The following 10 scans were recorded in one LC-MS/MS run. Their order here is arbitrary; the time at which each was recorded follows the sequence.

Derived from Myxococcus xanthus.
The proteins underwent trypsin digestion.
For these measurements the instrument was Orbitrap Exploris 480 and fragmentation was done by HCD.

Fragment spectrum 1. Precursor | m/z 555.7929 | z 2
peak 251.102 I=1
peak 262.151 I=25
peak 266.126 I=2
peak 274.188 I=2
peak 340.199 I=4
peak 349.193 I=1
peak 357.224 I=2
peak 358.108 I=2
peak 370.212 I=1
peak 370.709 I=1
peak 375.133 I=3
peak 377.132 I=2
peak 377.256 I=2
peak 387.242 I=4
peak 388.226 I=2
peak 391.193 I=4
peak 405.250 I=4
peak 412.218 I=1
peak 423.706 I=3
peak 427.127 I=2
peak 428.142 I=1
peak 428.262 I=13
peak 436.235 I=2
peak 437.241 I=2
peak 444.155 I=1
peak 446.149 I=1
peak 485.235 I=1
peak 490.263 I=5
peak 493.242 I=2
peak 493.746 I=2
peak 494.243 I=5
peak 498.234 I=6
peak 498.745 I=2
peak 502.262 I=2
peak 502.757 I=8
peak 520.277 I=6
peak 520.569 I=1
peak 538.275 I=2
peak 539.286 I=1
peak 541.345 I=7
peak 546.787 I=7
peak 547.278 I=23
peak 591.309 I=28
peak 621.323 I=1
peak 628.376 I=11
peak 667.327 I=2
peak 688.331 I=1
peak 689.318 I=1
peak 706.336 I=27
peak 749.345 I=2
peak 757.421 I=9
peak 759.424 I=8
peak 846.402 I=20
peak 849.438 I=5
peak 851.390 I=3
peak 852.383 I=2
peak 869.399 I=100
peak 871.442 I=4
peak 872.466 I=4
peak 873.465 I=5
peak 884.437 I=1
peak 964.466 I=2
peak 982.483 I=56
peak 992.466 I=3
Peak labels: 262.15 = y2; 391.19 = y3; 490.26 = y4; 591.31 = y5; 706.34 = y6; 869.40 = y7; 982.48 = y8; 405.25 = b3; 520.28 = b4; 621.32 = b5; 849.44 = b7; 688.33 = y6-H2O; 851.39 = y7-H2O; 964.47 = y8-H2O; 387.24 = b3-H2O; 388.23 = b3-NH3; 502.26 = b4-H2O; 377.26 = a3; 546.79 = prec-H2O(2+); 547.28 = prec-NH3(2+)
Shortlist:
  KLYDTVESR	99%
Recorded at 11.5 min

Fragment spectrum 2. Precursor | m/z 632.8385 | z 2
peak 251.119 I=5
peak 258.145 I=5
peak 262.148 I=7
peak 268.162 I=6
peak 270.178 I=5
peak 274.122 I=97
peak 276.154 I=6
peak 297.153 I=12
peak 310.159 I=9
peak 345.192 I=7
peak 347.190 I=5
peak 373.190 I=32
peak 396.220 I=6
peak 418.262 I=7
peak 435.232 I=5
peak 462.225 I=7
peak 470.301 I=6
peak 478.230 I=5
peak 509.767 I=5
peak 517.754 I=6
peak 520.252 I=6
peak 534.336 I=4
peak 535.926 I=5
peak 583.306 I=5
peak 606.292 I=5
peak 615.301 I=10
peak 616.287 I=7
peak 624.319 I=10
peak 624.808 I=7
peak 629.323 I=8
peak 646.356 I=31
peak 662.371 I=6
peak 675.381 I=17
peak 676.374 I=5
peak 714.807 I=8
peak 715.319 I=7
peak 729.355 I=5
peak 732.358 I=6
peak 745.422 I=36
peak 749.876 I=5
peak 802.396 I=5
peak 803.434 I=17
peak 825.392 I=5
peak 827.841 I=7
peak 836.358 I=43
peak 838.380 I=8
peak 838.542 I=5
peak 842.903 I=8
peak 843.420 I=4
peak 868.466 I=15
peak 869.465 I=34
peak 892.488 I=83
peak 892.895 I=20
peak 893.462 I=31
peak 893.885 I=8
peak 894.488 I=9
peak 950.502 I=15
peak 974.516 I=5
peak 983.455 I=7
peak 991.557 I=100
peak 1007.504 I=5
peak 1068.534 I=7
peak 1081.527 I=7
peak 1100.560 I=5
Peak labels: 418.26 = y4; 646.36 = y6; 745.42 = y7; 892.49 = y8; 991.56 = y9; 274.12 = b2; 373.19 = b3; 520.25 = b4; 258.15 = y5-NH3(2+); 629.32 = y6-NH3; 1100.56 = b10-H2O; 345.19 = a3; 624.32 = prec-NH3(2+)
Shortlist:
  C[Carbamidomethyl]IVFVNNSAIK	99%
Recorded at 21.8 min

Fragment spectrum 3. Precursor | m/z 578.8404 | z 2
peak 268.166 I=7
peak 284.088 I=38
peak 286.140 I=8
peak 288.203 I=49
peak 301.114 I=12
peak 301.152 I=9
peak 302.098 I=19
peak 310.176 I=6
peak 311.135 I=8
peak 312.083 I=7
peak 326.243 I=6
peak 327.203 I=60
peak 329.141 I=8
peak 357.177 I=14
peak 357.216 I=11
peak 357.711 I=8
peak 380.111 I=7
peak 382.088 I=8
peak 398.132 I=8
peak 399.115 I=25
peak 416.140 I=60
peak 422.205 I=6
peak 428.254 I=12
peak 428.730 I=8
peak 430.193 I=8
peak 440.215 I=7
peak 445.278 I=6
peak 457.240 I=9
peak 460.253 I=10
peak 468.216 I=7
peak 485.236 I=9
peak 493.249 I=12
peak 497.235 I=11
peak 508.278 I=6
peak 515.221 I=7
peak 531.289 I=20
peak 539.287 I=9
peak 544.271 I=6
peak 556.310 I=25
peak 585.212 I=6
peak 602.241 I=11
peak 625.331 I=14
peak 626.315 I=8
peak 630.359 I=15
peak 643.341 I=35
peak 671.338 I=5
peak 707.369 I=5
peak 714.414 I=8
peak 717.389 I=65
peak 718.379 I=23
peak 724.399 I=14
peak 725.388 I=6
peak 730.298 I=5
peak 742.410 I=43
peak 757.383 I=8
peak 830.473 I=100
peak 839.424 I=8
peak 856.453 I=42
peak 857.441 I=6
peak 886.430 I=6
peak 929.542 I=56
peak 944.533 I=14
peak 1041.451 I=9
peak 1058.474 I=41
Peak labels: 288.20 = y2; 460.25 = y4; 531.29 = y5; 630.36 = y6; 717.39 = y7; 830.47 = y8; 929.54 = y9; 327.20 = b3; 310.18 = b3-NH3; 286.14 = int. GDL; 326.24 = int. LVL; 357.18 = int. AGDL
Shortlist:
  NLVLSVAGDLR	99%
Recorded at 27.8 min

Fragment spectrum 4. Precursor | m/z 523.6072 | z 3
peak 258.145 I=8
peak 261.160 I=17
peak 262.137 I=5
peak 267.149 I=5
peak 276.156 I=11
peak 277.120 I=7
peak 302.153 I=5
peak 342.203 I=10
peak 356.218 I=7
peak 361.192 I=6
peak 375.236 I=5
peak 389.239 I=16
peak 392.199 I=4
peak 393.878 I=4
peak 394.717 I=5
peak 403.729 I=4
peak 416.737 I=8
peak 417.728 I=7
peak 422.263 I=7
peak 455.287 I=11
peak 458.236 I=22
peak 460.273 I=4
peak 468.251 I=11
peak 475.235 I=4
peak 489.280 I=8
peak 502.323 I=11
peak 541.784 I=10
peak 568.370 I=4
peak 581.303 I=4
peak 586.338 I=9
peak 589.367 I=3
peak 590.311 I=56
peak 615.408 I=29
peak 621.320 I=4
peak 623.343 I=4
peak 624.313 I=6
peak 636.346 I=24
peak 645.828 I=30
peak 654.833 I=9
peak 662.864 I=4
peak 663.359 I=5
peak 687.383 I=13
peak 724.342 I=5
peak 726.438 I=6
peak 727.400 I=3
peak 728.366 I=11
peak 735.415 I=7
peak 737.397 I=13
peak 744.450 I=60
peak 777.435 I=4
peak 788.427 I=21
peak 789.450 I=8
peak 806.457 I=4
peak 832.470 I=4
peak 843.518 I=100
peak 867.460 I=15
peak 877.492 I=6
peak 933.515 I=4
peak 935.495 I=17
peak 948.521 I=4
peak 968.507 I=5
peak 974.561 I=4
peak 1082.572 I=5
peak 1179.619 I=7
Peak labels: 458.24 = y4; 687.38 = y6; 788.43 = y7; 394.72 = y7(2+); 935.50 = y8; 468.25 = y8(2+); 1082.57 = y9; 541.78 = y9(2+); 1179.62 = y10; 590.31 = y10(2+); 393.88 = y10(3+); 654.83 = y11(2+); 728.37 = y12(2+); 261.16 = b2; 581.30 = y10-H2O(2+); 645.83 = y11-H2O(2+); 392.20 = int. PFF
Shortlist:
  IFEPFFTTKPEGR	99%
Another precursor seems to contribute: AMVELLIEK, charge 2, m/z 523.30; its peaks: 276.16 = y2; 302.15 = b3; 389.24 = y3; 502.32 = y4; 615.41 = y5; 744.45 = y6; 843.52 = y7; 974.56 = y8
Recorded at 26.6 min

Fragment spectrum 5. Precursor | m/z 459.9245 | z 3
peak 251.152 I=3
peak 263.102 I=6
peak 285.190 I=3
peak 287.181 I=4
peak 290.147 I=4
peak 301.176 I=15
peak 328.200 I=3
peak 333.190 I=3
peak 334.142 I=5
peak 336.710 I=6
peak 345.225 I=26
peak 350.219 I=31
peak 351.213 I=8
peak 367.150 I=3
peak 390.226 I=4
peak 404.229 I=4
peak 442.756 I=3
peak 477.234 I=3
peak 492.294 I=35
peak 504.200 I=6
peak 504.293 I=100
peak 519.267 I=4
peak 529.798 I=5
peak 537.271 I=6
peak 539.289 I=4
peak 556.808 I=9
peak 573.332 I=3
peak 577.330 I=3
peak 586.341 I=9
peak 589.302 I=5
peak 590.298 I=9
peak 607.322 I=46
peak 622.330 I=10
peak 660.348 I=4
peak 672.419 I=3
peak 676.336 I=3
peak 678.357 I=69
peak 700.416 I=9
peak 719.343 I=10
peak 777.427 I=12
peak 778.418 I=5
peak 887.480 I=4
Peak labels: 345.23 = y3; 492.29 = y4; 607.32 = y5; 678.36 = y6; 777.43 = y7; 350.22 = b3; 504.29 = b5; 301.18 = b6(2+); 700.42 = b7; 328.20 = y3-NH3; 590.30 = y5-NH3; 660.35 = y6-H2O; 672.42 = a7; 251.15 = int. HL; 263.10 = int. DF; 334.14 = int. ADF; 537.27 = int. PGPVAD
Shortlist:
  VHLPGPVADFIGR	99%
Recorded at 30.0 min

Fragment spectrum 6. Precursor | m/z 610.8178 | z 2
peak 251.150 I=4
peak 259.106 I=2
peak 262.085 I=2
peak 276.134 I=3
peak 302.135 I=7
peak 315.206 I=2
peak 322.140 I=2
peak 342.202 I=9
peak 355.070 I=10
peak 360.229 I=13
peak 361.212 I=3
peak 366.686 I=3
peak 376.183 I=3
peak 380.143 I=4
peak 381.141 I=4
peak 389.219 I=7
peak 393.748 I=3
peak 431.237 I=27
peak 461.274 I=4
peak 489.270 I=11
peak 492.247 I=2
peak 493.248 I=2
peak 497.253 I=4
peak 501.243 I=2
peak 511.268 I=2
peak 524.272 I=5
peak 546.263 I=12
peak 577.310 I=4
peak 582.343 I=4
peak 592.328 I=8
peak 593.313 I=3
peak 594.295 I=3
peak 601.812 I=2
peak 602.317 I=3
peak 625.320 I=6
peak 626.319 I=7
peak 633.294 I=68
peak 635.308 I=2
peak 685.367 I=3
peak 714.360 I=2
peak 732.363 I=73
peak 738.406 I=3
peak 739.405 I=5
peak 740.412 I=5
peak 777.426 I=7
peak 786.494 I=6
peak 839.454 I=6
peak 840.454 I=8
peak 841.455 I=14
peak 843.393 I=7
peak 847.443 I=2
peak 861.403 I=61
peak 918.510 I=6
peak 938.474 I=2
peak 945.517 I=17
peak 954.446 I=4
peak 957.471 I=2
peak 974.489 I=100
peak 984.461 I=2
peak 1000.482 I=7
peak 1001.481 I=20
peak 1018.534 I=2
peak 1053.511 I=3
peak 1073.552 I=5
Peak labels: 431.24 = y4; 546.26 = y5; 633.29 = y6; 732.36 = y7; 366.69 = y7(2+); 861.40 = y8; 974.49 = y9; 1073.55 = y10; 360.23 = b3; 489.27 = b4; 843.39 = y8-H2O; 957.47 = b9-H2O; 461.27 = a4; 601.81 = prec-H2O(2+); 302.14 = int. VSD; 342.20 = int. VLE; 602.32 = prec-H2O(2+)+i
Shortlist:
  FVLEVSDGQAR	99%
Another precursor seems to contribute: AFC[Carbamidomethyl]TLTYDVK, charge 2, m/z 609.29; its peaks: 524.27 = y4; 625.32 = y5; 738.41 = y6; 839.45 = y7
Recorded at 20.4 min

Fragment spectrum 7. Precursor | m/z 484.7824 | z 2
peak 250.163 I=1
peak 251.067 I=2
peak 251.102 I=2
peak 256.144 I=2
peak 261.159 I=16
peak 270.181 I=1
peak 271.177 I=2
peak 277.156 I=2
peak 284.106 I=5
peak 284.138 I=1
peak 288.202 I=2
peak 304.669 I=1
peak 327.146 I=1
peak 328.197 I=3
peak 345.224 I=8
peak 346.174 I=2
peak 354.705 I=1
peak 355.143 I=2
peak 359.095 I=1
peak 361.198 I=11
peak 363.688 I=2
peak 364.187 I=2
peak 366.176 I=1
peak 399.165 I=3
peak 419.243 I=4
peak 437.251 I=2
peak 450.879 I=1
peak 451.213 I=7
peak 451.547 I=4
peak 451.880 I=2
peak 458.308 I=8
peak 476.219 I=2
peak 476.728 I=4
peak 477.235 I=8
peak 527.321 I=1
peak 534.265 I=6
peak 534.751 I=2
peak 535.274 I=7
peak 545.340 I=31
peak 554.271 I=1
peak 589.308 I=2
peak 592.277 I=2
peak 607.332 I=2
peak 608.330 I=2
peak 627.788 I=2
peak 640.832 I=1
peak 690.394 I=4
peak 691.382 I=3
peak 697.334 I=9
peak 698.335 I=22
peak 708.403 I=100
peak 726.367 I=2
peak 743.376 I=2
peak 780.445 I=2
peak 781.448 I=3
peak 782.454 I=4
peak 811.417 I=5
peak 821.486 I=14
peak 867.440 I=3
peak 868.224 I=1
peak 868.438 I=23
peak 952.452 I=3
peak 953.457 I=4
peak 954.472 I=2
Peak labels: 288.20 = y2; 345.22 = y3; 458.31 = y4; 545.34 = y5; 708.40 = y6; 354.71 = y6(2+); 821.49 = y7; 261.16 = b2; 271.18 = y2-NH3; 328.20 = y3-NH3; 690.39 = y6-H2O; 691.38 = y6-NH3; 251.10 = int. YS; 277.16 = int. LY; 346.17 = int. LYS-H2O; 364.19 = int. LYS
Shortlist:
  FLYSLGIR	99%
Another precursor seems to contribute: VGIYDMLR, charge 2, m/z 483.76; its peaks: 270.18 = b3; 419.24 = y3; 697.33 = y5; 867.44 = y7
Recorded at 26.5 min

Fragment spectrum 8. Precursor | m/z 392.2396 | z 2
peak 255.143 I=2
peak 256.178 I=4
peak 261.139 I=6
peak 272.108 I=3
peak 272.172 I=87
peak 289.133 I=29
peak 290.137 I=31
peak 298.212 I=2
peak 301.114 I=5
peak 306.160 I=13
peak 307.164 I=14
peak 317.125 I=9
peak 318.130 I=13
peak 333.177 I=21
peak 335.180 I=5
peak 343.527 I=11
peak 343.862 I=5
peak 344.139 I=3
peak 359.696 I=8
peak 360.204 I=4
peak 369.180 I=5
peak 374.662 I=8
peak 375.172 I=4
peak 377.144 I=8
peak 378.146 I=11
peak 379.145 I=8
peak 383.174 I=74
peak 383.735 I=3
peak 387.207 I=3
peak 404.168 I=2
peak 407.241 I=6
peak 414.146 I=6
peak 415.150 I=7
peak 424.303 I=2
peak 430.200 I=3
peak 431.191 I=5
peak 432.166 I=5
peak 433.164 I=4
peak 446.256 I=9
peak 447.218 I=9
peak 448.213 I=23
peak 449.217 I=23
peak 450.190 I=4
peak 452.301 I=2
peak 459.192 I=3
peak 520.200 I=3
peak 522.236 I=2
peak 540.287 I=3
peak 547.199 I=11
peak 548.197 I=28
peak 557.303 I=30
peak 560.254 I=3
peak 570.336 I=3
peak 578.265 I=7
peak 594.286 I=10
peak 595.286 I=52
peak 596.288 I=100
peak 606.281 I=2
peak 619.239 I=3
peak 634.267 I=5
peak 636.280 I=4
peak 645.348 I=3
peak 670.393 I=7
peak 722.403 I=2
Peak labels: 272.17 = y2; 557.30 = y5; 670.39 = y6; 298.21 = b3; 255.14 = y2-NH3; 540.29 = y5-NH3
Shortlist:
  LLAVDPR	95%
Recorded at 15.5 min

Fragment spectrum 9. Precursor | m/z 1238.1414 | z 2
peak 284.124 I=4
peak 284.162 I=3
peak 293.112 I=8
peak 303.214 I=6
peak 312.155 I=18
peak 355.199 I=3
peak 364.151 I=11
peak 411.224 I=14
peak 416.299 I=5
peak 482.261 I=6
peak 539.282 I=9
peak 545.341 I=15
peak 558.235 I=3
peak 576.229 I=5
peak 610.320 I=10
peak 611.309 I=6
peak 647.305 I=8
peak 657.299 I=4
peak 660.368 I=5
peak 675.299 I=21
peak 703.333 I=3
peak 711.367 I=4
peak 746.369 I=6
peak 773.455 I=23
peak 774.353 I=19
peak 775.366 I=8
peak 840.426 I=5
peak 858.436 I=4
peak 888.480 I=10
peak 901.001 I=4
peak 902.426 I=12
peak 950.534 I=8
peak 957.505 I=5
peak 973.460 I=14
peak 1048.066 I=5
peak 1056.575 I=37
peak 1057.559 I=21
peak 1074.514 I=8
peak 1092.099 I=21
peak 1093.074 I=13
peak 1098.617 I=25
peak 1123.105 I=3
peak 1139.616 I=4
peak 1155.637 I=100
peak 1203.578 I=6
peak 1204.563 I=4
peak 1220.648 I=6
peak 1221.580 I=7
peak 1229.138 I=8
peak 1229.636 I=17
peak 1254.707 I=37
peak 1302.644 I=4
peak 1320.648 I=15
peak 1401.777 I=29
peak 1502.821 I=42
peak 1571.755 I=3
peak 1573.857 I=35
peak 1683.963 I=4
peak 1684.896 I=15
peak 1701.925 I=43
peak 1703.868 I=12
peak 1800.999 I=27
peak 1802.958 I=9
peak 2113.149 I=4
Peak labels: 303.21 = y2; 416.30 = y3; 545.34 = y4; 660.37 = y5; 773.46 = y6; 888.48 = y7; 1098.62 = y9; 1155.64 = y10; 1254.71 = y11; 1401.78 = y12; 1502.82 = y13; 1573.86 = y14; 1701.93 = y15; 1801.00 = y16; 901.00 = y16(2+); 950.53 = y17(2+); 1056.58 = y19(2+); 1092.10 = y20(2+); 293.11 = b2; 364.15 = b3; 576.23 = b5; 675.30 = b6; 902.43 = b8; 973.46 = b9; 1074.51 = b10; 1221.58 = b11; 1320.65 = b12; 1684.90 = y15-NH3; 1048.07 = y19-NH3(2+); 1203.58 = b11-H2O; 1204.56 = b11-NH3; 1302.64 = b12-H2O; 647.31 = a6; 1229.14 = prec-H2O(2+); 1229.64 = prec-NH3(2+); 284.12 = int. APD; 312.16 = int. PDV; 411.22 = int. PDVV; 539.28 = int. PDVVQ; 610.32 = int. PDVVQA
Shortlist:
  YEAPDVVQATFVGPIDLDEIKR	99%
Recorded at 32.4 min

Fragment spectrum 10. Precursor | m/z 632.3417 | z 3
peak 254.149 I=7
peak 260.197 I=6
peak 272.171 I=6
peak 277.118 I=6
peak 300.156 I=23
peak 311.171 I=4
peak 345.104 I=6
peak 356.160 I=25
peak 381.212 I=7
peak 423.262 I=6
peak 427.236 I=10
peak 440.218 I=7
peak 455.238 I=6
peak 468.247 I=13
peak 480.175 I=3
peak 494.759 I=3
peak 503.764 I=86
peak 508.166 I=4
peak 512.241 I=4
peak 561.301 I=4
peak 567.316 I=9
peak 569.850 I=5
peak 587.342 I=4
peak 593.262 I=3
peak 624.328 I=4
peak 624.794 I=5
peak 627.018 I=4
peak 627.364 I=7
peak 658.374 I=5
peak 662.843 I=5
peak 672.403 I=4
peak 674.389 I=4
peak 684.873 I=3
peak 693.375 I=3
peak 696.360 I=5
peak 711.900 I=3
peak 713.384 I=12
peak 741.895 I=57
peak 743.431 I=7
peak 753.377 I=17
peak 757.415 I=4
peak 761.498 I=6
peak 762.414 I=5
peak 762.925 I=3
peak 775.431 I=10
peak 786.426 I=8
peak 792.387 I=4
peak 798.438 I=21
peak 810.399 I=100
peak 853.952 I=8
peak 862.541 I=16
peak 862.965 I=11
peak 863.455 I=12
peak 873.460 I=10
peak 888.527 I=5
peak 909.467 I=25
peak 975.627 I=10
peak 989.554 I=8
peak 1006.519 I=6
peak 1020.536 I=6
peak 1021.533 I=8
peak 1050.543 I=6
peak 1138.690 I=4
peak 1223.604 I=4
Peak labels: 260.20 = y2; 423.26 = y3; 761.50 = y6; 862.54 = y7; 975.63 = y8; 1138.69 = y9; 569.85 = y9(2+); 627.36 = y10(2+); 684.87 = y11(2+); 713.38 = y12(2+); 741.90 = y13(2+); 798.44 = y14(2+); 862.97 = y15(2+); 300.16 = b3; 853.95 = y15-H2O(2+); 345.10 = int. GGDD
Shortlist:
  GLELGGDDYLTKPIYIK	99%
Recorded at 27.8 min